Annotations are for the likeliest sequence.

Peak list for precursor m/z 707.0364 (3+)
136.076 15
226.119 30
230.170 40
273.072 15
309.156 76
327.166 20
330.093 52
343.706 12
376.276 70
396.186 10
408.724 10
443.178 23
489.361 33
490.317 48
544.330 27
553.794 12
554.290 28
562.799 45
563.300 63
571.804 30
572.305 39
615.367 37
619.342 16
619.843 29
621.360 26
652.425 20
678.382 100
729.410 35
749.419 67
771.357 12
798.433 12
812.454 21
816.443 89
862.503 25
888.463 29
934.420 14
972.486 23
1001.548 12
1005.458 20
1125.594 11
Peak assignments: 771.357 y6, 934.420 y7 +Y, 1005.458 y8 +A, 544.330 b3 +(+229.16)-VSQ, 615.367 b4 +A, 888.463 b7 +ASD, 1001.548 b8 +L, 136.076 Imm-Y, 230.170 intact tag
Leading candidate: (+229.16)-VSQAASDLLAYC(+57.02)EAHVR
Confidence: highly likely, 90%
Modifications: a TMT 6/10/11-plex tag on the N-terminus and carbamidomethylation on C12; Molecular formula: C88[13C]4H148N25[15N]O29S; Cleavages seen: 7 of 16; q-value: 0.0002; Neutral mass: 2118.087 Da
Likely co-fragmented peptide: (+229.16)-NTVANSPQTLLAGMNK(+229.16) [z=3] - 376.276 y1, 490.317 y2, 621.360 y3, 678.382 y4, 729.410 b5, 749.419 y5, 816.443 b6, 862.503 y6

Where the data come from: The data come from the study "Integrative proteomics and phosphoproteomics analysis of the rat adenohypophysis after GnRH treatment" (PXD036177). The origin of the sample is Rattus norvegicus. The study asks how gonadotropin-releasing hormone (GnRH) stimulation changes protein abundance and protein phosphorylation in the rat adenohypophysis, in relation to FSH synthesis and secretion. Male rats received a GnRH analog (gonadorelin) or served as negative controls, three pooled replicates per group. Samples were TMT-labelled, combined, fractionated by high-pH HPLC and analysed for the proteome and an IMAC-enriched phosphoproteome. Conditions of this sample: material: adenohypophysis; multiplexed conditions: negative control and GnRH (gonadorelin) treated. The enzyme used for digestion was trypsin. The instrument was Q Exactive HF, and the fragmentation method was HCD.